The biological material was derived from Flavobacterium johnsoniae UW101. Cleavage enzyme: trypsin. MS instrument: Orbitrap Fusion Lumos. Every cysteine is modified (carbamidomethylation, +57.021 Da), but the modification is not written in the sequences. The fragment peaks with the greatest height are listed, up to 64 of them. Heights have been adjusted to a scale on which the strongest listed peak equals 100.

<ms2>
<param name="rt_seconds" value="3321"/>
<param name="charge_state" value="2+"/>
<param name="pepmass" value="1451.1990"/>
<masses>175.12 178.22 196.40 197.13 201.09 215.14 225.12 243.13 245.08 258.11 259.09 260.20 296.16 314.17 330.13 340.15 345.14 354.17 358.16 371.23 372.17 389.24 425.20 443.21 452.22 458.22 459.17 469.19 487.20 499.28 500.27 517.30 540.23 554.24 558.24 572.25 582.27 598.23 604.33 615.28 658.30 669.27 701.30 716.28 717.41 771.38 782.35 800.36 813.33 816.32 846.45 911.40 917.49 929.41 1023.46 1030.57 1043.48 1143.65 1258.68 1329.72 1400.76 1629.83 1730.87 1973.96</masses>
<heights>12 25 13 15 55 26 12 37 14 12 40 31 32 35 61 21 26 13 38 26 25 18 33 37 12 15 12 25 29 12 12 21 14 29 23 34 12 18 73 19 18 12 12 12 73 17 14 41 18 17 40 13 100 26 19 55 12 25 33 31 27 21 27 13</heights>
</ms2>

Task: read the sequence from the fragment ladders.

For precursor m/z 1451.1990 and charge 2+: neutral mass 2900.383 Da.

y series, C-terminal residue first, counted from water plus a proton (19.018):
y2 260.20: +241.18 = tentatively K + L/I, order unknown
y3 389.24: +129.04 = E
y4 517.30: +128.06 = Q
y5 604.33: +87.03 = S
y6 717.41: +113.08 = L/I
y7 846.45: +129.04 = E
y8 917.49: +71.04 = A
y9 1030.57: +113.08 = L/I
y10 1143.65: +113.08 = L/I
y11 1258.68: +115.03 = D
y12 1329.72: +71.04 = A
y13 1400.76: +71.04 = A
y15 1629.83: +229.07 = tentatively D + N, order unknown
y16 1730.87: +101.04 = T
MH+ exceeds the last y ion by 1170.52, corresponding to unidentified residues

b series, N-terminal end first, starting from the mass of a proton (1.007):
b2 243.13: +242.12 = tentatively E + L/I, or K + N, order unknown
b3 314.17: +71.04 = A
b4 443.21: +129.04 = E
b5 572.25: +129.04 = E
b7 800.36: +228.11 = tentatively D + L/I, or E + V, or M + P, order unknown
b8 929.41: +129.05 = E

b 929.41 plus y 1730.87 differs from the neutral mass plus two protons by 242.12 = tentatively E + L/I, or K + N, or N + Q, order unknown

So far the sequence reads <242.12>AEE<228.11>E<242.12>T<229.07>AADLLAELSQE<241.18>, with masses in place of the unread parts. L stands for leucine or isoleucine, which have the same mass.

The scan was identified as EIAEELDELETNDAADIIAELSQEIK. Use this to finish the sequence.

242.12 = EI (calculated 242.127)
228.11 = LD (calculated 228.111)
242.12 = LE (calculated 242.127)
229.07 = ND (calculated 229.070)
241.18 = IK (calculated 241.179)
Peptide mass: 2900.403 Da (calculated).

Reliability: 99%
Explained peaks: 201.09 = int(AE) | 215.14 = a2 | 225.12 = b2-H2O | 243.13 = b2 | 245.08 = int(DE) | 258.11 = int(QE) | 259.09 = int(EE) | 260.20 = y2 | 296.16 = b3-H2O | 314.17 = b3 | 330.13 = int(AEE) | 340.15 = int(ELD-H2O) | 345.14 = int(ETN) | 354.17 = int(EEL-H2O) | 358.16 = int(ELD) | 371.23 = y3-H2O | 372.17 = int(EEL) | 389.24 = y3 | 425.20 = b4-H2O | 443.21 = b4 | 458.22 = int(LETN) | 487.20 = int(EELD) | 499.28 = y4-H2O | 500.27 = y4-NH3 | 517.30 = y4 | 554.24 = b5-H2O | 572.25 = b5 | 604.33 = y5 | 717.41 = y6 | 782.35 = b7-H2O | 800.36 = b7 | 846.45 = y7 | 911.40 = b8-H2O | 917.49 = y8 | 929.41 = b8 | 1030.57 = y9 | 1143.65 = y10 | 1258.68 = y11 | 1329.72 = y12 | 1400.76 = y13 | 1629.83 = y15 | 1730.87 = y16